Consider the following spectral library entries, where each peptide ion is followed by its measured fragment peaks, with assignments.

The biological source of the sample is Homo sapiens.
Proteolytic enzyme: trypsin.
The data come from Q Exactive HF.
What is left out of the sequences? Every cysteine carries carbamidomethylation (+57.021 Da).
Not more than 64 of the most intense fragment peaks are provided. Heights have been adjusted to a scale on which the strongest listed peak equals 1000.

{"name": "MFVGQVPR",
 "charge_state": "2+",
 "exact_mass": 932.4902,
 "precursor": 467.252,
 "mzs": [147.112,157.134,159.091,173.128,175.119,177.101,183.112,186.087,197.129,199.108,201.123,203.119,206.100,219.149,226.153,244.163,251.121,255.145,272.171,279.115,285.155,288.015,301.186,303.955,371.239,446.265,513.279,556.319,559.555,595.310,634.340,655.388,733.418,802.457,803.450],
 "intensities": [67,47,131,138,155,40,65,33,27,39,38,31,362,57,30,33,1000,258,121,253,100,29,33,31,53,39,34,761,30,30,62,994,116,220,46],
 "annotation": ["","","","","y1","","","internal-GQ","internal-VP","","","","","","","","a2","y2-NH3","y2","b2","internal-VGQ","","","","y3","","","y5","","","","y6","","y7",""]}
Certainty: almost certain, 99%

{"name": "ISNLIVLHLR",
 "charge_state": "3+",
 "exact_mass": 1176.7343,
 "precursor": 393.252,
 "mzs": [155.117,157.060,173.128,174.088,175.119,178.649,183.113,183.150,185.055,185.164,199.180,200.139,202.082,213.135,213.158,225.807,227.175,228.134,233.164,251.149,269.161,270.145,271.174,279.272,288.203,315.165,341.216,350.218,365.214,383.227,408.236,425.260,428.255,521.313,538.346,574.352,620.386,637.413,638.408,750.497,863.577,864.565,873.563,1005.225,1220.510],
 "intensities": [39,65,100,44,239,32,40,42,40,38,123,301,778,36,26,28,43,57,49,110,25,96,29,30,94,348,32,107,34,139,56,251,39,39,470,103,45,1000,239,689,134,31,27,29,29],
 "annotation": ["","","a2","internal-SN-CO","y1","","b2-H2O","","","internal-IV-CO","internal-LI-CO","internal-NL-CO","internal-SN","y3 2+","internal-IV","","internal-LI","internal-NL","","internal-LH","","","y2-NH3","","y2","b3","internal-NLI","internal-VLH","","","y3-NH3","y3","b4","y4-NH3","y4","","y5-NH3","y5","","y6","y7","","","",""]}
Certainty: almost certain, 99%